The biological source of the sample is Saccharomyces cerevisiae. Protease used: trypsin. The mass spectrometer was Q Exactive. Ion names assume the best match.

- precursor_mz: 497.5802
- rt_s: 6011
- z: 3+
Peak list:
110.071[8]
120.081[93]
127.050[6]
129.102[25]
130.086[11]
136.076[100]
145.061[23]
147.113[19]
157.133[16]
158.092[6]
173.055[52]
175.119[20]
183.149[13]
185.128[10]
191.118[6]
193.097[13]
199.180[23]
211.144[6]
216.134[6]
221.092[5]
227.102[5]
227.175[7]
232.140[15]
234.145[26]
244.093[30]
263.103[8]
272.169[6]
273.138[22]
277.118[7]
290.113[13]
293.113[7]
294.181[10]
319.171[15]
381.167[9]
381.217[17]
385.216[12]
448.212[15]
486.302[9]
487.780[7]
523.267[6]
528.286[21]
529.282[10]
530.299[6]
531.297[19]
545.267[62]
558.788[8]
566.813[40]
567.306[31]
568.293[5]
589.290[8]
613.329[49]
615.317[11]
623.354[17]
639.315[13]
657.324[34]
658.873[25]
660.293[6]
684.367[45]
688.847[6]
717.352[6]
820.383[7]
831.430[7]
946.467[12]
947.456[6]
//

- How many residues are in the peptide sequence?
  Residue count: 13.

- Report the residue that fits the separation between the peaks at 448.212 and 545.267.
  A difference of 97.055 is observed; it matches proline (P), residue mass 97.053.

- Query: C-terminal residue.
  R (arginine).

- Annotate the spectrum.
  175.119 y1, 232.140 y2, 319.171 y3, 448.212 y4, 545.267 y5, 273.138 y5^2, 660.293 y6, 385.216 b3, 613.329 b5, 684.367 b6, 831.430 b7, 946.467 b8, 158.092 y1-NH3, 120.081 Imm-F

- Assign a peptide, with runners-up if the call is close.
  RIDIDAFDPESGR, almost certain

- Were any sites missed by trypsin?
  No cut occurred after R1, so the count is 1.

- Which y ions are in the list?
  y1, y2, y3, y4, y5 and y6.

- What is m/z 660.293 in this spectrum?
  Ion y6 is the peak at m/z 660.293: the last 6 residues (DPESGR), charge 1+.